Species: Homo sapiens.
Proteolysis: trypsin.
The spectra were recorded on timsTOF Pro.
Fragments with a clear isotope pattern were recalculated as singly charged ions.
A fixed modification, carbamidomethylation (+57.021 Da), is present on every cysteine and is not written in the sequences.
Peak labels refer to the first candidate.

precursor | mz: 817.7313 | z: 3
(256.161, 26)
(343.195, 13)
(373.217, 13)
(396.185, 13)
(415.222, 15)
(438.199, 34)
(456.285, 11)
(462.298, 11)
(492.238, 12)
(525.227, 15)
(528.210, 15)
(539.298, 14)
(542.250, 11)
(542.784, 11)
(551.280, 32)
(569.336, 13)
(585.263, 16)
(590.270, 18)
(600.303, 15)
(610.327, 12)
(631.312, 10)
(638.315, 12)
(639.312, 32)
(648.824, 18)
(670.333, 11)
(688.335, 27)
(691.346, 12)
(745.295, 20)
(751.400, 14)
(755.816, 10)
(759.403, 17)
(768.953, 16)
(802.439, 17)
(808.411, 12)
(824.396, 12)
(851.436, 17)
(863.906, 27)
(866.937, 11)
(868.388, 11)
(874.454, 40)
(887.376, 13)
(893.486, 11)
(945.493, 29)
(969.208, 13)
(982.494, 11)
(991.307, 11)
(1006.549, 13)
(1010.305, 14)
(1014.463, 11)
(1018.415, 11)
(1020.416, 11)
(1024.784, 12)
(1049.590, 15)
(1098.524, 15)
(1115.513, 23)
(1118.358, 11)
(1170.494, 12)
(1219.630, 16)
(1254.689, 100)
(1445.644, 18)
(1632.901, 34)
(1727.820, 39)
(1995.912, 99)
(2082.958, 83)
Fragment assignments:
| m/z | ion |
|---|---|
| 585.263 | y(5)+ |
| 745.295 | y(6)+ +C |
| 887.376 | y(8)+ +AA |
| 1018.415 | y(9)+ +M |
| 1445.644 | y(13)+ |
| 863.906 | y(16)++ +PAI |
| 1995.912 | y(19)+ +PGD |
| 2082.958 | y(20)+ +S |
| 1098.524 | y(21)++ +L |
| 256.161 | b(3)+ +AAL |
| 456.285 | b(5)+ +LS |
| 893.486 | b(10)+ |
| 1006.549 | b(11)+ +I |
| 1170.494 | y(11)-H2O+ |
| 438.199 | PGDPA internal |
| 539.298 | PAIWA internal |
Peptide call: AALLSPGDPAIWAGLMAACHADDK
Conf.: 90%
Modified residues: only the fixed ones
Calculated mass: 2450.1723 Da
Bond coverage: 10 of 23
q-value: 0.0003
Protein match: Superkiller complex protein 3 (SKIC3, Q6PGP7)
Order not fixed by the main ion series: A1-L3, P6-D8, P9-A10, W12-L15, H20-K24